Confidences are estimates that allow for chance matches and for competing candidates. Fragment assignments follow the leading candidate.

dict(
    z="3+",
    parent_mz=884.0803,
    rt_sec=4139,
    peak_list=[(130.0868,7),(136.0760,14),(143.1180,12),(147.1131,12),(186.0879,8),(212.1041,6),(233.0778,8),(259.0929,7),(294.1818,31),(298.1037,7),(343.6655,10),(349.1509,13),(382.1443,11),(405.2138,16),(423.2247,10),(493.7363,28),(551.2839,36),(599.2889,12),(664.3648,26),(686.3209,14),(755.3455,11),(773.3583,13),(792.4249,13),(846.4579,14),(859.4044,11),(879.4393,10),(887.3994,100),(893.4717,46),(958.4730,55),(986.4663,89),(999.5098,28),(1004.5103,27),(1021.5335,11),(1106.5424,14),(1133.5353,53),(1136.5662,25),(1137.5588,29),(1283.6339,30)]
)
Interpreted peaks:
y(1) 147.1131
y(2) 294.1818
y(3) 423.2247
y(4) 551.2839
y(5) 664.3648
y(6) 792.4249
y(7) 893.4717
y(8) 1021.5335
y(9) 1136.5662
y(10) 1283.6339
b(6) 599.2889
b(7) 686.3209
b(7)++ 343.6655
b(8) 773.3583
b(9) 887.3994
b(10) 986.4663
b(10)++ 493.7363
b(11) 1133.5353
y(1)-NH3 130.0868
y(3)-H2O 405.2138
y(8)-NH3 1004.5103
b(8)-H2O 755.3455
a(9) 859.4044
a(10) 958.4730
internal FSM(ox) 382.1443
Candidate sequences:
* (cam)-RAGAEGSSNVFSM(ox)FDQTQIQEFK (0.70)
Precursor neutral mass: 2649.219 Da

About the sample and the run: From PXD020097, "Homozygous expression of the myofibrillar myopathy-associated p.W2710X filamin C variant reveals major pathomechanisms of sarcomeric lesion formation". The specimen is from Mus musculus. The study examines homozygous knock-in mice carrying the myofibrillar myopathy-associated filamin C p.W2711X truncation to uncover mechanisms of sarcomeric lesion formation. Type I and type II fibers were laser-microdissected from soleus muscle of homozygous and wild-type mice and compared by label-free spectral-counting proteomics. Recorded for this sample: material: soleus muscle fiber sarcoplasm, laser-microdissected; extract: tryptic digest. Proteins were cut into peptides with trypsin. Spectra from Q Exactive.